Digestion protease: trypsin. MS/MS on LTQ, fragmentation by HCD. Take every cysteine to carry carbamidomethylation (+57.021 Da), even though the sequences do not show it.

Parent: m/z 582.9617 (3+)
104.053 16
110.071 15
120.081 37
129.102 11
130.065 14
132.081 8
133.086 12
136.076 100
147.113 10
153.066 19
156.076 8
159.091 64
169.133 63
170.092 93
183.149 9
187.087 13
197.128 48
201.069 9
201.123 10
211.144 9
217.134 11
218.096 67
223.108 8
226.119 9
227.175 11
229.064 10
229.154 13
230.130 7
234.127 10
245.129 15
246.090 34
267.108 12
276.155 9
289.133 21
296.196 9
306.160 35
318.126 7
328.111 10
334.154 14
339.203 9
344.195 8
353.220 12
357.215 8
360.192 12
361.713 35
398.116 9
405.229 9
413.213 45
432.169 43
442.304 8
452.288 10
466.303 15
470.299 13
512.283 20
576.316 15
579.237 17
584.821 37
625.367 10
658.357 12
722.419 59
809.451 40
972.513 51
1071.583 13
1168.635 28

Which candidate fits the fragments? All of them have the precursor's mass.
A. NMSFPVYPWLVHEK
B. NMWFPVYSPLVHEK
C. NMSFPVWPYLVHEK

Candidate B. Matched b and y ion counts: 7 for A, 17 for B and 7 for C.

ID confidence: 0.99
Peak labels:
immonium Y	136.076
a2	218.096
immonium W	159.091
int PV-CO	169.133
y6	722.419
y8	972.513
int PV	197.128
y3	413.213
b3	432.169
y7	809.451
immonium F	120.081
y10^2+	584.821
int WF-CO	306.160
y6^2+	361.713
b2	246.090
y10	1168.635
y4	512.283
b4	579.237
immonium M	104.053
int FP	245.129
immonium H	110.071
int PLVHE	576.316
int WF	334.154
y9	1071.583
int HE	267.108
int PVY	360.192
y11^2+	658.357
y1-H2O	129.102
int FP-CO	217.134
y1	147.113
b2-NH3	229.064
y5	625.367
int PL-CO	183.149
y2	276.155
int PL	211.144
y7^2+	405.229
int FPV	344.195
int MW	318.126